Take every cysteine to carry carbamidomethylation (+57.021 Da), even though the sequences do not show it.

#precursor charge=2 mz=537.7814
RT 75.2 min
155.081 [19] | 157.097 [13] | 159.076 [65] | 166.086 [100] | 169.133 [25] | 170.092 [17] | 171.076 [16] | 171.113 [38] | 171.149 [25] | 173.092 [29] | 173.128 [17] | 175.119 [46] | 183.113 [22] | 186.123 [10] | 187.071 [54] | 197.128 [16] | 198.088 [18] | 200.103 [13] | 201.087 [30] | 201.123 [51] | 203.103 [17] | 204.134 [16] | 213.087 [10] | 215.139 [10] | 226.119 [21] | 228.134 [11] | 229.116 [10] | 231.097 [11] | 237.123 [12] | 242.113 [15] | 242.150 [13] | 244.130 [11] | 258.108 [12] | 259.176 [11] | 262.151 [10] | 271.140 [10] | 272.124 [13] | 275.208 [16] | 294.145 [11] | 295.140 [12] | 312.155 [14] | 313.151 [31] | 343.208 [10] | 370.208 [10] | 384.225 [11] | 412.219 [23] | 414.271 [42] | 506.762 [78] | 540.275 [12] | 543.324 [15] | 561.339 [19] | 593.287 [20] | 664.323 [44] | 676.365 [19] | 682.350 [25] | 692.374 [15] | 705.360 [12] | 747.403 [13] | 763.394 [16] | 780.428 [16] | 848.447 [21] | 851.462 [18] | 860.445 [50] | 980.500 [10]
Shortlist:
  VAAQPGSAVGAF [0.99]
Formula: C48H75N13O15
Matched intensity: 16%
Bonds covered: 7 of 11
Precursor neutral mass: 1073.548 Da
Annotated peaks:
166.086 y1
171.113 b2
237.123 y2
242.150 b3
294.145 y3
370.208 b4
682.350 b8
705.360 y8

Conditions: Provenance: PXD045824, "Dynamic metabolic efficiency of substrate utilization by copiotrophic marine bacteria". The study covers Alteromonas macleodii and Ruegeria pomeroyi DSS-3. Cleavage enzyme: trypsin. Spectra from Orbitrap Fusion.